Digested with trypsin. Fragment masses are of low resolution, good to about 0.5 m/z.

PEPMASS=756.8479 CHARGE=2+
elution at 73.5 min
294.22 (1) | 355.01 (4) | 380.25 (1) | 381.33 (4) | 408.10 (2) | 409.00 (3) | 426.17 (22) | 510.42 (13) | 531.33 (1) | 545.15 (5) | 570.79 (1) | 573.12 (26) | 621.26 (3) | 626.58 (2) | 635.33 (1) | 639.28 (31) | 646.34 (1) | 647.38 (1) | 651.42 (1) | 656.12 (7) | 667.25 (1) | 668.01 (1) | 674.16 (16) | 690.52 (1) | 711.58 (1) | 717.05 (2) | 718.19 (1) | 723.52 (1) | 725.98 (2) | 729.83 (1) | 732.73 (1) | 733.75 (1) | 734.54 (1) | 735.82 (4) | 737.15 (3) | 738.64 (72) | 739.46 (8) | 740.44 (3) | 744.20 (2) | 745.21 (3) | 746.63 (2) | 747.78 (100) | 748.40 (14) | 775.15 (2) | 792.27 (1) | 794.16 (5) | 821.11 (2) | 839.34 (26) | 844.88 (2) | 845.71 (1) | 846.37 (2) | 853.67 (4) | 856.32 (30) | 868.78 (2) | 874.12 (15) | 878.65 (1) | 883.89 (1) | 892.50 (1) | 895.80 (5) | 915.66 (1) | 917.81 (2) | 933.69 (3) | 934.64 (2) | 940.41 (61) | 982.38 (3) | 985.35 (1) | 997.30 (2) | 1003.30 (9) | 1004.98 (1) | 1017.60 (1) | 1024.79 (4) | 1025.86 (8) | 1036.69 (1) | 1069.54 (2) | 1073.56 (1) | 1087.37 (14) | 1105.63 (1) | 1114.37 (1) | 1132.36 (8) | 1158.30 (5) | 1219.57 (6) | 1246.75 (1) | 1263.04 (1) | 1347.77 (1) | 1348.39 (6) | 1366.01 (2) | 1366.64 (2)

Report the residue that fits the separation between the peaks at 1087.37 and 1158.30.
Gap 70.93: alanine (A), residue mass 71.04.

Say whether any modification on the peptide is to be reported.
Yes. On the peptide: cyclisation to pyroglutamate on the N-terminus.

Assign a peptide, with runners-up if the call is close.
(-17.03)-QNEAFTTVEESFK
Reliability: firm, 99%

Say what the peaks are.
prec-H2O++ (747.78) | y6 (738.64) | y8 (940.41) | y5 (639.28) | b8-H2O (856.32) | b5 (573.12) | y7 (839.34) | b4 (426.17) | b6 (674.16) | b8 (874.12) | y9 (1087.37) | y4 (510.42) | b9 (1003.30) | y6 M+1 (739.46) | b10 (1132.36) | b6-H2O (656.12) | b11 (1219.57) | b12-H2O (1348.39) | y10 (1158.30) | a5 (545.15) | y3 (381.33) | b3 (355.01) | b4-NH3 (409.00) | y5-H2O (621.26) | b4-H2O (408.10) | b7 (775.15)

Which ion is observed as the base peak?
The ion at m/z 747.78 is prec-H2O++, corresponding to the whole peptide after loss of water.

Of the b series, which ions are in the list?
b3, b4, b5, b6, b7, b8, b9, b10 and b11.

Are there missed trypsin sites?
It has none.

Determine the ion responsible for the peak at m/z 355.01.
The ion observed at m/z 355.01 is b3. It represents the first 3 residues (QNE), charge 1+.